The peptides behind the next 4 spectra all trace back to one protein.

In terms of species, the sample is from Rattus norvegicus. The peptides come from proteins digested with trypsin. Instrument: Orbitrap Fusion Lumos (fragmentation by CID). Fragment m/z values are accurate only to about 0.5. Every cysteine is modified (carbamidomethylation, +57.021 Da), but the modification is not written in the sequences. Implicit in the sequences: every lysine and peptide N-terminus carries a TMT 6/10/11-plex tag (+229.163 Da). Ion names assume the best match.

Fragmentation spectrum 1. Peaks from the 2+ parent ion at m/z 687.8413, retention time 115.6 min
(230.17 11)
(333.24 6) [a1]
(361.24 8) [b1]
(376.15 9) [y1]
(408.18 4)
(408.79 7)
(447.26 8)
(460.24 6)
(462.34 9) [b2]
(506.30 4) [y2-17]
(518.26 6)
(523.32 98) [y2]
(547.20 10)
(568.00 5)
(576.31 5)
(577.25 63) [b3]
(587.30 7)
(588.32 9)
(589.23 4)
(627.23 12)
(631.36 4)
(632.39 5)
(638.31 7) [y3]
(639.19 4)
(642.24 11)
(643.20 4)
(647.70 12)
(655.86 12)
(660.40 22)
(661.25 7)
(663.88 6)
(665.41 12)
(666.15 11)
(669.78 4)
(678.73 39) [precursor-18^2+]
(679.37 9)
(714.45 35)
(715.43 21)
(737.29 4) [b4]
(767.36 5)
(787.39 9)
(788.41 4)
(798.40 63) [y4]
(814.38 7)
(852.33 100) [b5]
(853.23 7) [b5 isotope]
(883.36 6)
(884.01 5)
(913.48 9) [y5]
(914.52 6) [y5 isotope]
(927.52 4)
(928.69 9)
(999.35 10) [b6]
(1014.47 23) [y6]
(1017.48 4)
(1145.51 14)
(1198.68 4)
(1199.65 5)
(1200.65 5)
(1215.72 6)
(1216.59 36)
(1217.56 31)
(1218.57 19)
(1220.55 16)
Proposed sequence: MTDCDFK (0.99)

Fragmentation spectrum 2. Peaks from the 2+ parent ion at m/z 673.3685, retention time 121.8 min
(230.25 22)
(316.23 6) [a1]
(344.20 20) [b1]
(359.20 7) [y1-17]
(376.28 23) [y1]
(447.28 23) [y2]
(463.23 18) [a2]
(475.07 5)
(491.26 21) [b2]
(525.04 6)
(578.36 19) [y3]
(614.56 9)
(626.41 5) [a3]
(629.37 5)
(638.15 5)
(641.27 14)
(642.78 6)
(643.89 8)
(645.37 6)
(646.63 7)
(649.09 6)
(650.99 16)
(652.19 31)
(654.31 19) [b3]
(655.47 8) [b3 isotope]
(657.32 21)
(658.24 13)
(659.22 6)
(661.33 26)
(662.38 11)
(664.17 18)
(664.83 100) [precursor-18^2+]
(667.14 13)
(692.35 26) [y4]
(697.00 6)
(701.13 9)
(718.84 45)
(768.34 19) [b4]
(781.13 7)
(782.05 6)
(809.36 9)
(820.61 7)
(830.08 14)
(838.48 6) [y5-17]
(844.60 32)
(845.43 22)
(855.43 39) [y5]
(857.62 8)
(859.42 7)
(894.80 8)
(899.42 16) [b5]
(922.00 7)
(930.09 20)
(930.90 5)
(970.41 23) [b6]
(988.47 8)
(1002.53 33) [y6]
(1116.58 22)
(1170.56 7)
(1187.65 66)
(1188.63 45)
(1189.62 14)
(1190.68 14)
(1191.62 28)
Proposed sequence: NFYNMAK (0.99)

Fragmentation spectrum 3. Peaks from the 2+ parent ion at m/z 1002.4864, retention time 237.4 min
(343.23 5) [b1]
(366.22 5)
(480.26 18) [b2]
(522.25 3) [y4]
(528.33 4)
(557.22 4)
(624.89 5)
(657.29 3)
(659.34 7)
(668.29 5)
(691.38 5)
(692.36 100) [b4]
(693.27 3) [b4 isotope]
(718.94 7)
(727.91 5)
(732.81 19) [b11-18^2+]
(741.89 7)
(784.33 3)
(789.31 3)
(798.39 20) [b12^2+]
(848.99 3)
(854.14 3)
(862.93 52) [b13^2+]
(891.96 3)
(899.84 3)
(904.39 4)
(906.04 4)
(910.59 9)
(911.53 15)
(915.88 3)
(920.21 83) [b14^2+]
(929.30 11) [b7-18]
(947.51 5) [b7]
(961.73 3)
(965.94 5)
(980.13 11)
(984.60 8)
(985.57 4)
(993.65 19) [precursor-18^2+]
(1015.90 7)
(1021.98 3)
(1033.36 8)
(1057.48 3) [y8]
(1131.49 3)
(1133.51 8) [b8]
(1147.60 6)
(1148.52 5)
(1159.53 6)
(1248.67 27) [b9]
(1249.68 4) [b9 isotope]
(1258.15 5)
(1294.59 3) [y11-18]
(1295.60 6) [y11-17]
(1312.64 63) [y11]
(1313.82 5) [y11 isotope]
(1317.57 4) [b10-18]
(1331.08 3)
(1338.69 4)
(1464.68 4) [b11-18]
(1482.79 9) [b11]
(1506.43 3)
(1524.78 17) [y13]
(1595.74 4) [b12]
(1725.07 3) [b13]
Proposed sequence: LHPDPGTWDSFLENF (0.99)

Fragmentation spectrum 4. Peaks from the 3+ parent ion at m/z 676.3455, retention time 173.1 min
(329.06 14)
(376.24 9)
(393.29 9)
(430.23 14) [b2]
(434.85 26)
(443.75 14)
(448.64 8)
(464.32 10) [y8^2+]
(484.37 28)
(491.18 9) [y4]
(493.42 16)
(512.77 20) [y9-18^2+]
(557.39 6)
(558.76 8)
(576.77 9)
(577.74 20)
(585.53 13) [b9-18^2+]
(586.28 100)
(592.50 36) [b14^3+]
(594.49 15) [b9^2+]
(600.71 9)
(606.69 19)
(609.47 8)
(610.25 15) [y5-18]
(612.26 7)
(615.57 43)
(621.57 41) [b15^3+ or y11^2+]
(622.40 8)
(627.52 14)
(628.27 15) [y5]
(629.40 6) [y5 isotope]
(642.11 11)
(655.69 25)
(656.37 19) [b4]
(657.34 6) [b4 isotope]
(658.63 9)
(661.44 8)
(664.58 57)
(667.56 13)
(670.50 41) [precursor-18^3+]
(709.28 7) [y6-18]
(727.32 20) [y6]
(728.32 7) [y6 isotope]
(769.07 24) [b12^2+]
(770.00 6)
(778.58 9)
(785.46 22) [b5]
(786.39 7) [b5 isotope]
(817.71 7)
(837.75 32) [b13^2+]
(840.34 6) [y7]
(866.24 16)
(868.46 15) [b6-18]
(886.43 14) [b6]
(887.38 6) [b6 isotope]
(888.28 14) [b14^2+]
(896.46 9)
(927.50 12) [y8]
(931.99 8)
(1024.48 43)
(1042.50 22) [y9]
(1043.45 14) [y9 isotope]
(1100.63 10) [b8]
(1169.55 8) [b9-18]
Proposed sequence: SLPEETVDSIVHHTSF (0.99)

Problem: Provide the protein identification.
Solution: Sulfotransferase 1A1 (Sult1a1, P17988).

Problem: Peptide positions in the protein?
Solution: NFYNMAK (137-143), LHPDPGTWDSFLENF (144-158), SLPEETVDSIVHHTSF (210-225), MTDCDFK (280-286).

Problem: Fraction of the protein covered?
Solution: Out of 291 residues, 45; that is 15%.